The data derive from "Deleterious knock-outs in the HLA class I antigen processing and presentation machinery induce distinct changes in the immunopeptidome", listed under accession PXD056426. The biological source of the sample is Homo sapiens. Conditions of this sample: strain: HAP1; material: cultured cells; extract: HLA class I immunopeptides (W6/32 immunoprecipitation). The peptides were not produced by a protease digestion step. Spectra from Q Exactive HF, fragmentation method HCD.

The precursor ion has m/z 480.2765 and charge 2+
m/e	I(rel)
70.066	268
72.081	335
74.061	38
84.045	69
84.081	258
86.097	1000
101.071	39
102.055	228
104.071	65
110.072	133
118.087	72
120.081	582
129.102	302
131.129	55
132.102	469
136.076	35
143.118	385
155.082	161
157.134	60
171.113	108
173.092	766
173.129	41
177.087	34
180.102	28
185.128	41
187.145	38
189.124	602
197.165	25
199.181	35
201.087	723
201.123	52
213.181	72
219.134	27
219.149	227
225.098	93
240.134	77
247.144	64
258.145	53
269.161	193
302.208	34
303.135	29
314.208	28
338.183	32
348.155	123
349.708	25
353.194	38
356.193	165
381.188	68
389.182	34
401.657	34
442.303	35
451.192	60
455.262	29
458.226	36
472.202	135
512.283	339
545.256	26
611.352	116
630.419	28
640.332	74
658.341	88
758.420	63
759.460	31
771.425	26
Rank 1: AEEKSLIGL [near certain]
PTMs: none | Formula: C42H74N10O15 | Theoretical neutral mass: 958.5335 Da | Matched intensity: 51% | Bonds covered: 7 of 8 | Protein match: UNC93-like protein MFSD11 (MFSD11, O43934) | Position in protein: 272-280 | Organism: Homo sapiens | Precursor neutral mass: 958.538 Da | Stretches of unproven order: A1-E2
What each peak is: immonium E-H2O = 84.045, immonium K-NH3 = 84.081, immonium L/I = 86.097, immonium E = 102.055, y1+ = 132.102, y2-H2O+ = 171.113, a2+ = 173.092, int(SL-CO) = 173.129, y2+ = 189.124, b2+ = 201.087, int(SL) = 201.123, int(EK-H2O) = 240.134, int(EK) = 258.145, y3+ = 302.208, int(SLI) = 314.208, int(KSLI) = 442.303, b4+ = 458.226, b5+ = 545.256, y6+ = 630.419, b6-H2O+ = 640.332, b6+ = 658.341, y7+ = 759.460, b7+ = 771.425